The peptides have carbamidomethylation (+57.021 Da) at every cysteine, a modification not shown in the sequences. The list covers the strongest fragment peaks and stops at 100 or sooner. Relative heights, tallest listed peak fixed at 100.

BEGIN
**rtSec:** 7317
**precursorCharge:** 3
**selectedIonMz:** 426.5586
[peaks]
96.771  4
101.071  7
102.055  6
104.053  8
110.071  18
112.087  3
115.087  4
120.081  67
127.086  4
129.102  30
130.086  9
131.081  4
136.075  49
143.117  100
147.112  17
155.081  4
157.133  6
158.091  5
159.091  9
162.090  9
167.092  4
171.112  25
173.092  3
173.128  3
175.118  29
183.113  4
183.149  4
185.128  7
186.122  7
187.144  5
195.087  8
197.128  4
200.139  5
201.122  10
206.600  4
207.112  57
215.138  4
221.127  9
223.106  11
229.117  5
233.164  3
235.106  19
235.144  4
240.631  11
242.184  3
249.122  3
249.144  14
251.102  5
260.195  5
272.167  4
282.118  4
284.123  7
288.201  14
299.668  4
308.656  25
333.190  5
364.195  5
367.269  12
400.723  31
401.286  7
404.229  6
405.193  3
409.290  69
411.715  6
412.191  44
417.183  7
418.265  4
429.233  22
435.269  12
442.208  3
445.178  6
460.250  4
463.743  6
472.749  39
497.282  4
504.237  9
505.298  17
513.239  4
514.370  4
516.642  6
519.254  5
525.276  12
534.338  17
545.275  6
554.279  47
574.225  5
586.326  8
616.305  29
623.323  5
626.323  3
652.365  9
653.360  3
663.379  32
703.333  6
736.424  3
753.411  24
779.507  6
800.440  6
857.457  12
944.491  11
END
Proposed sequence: AVYSGHEVFLR [99%]
Mods: none
Monoisotopic mass: 1276.6564 Da
Intensity explained: 48%
Bonds covered: 9 of 10
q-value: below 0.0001
Assigned peaks:
  102.055 immonium E
  110.071 immonium H
  112.087 immonium R-NH3
  120.081 immonium F
  136.075 immonium Y
  143.117 a2
  158.091 y1-NH3
  167.092 internal GH-CO
  171.112 b2
  175.118 y1
  195.087 internal GH
  201.122 internal EV-CO
  223.106 internal YS-CO
  229.117 internal EV
  251.102 internal YS
  282.118 internal SGH
  288.201 y2
  400.723 y6++
  429.233 y7++
  435.269 y3
  445.178 internal YSGH
  463.743 y8-H2O++
  472.749 y8++
  513.239 internal HEVF
  534.338 y4
  545.275 y9-H2O++
  554.279 y9++
  663.379 y5
  800.440 y6
  857.457 y7
  944.491 y8

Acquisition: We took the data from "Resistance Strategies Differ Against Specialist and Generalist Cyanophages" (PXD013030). Sample conditions: organism: Synechococcus; treatment: cyanophage infection. The sample was digested using trypsin. Data were collected with HCD fragmentation on Q Exactive.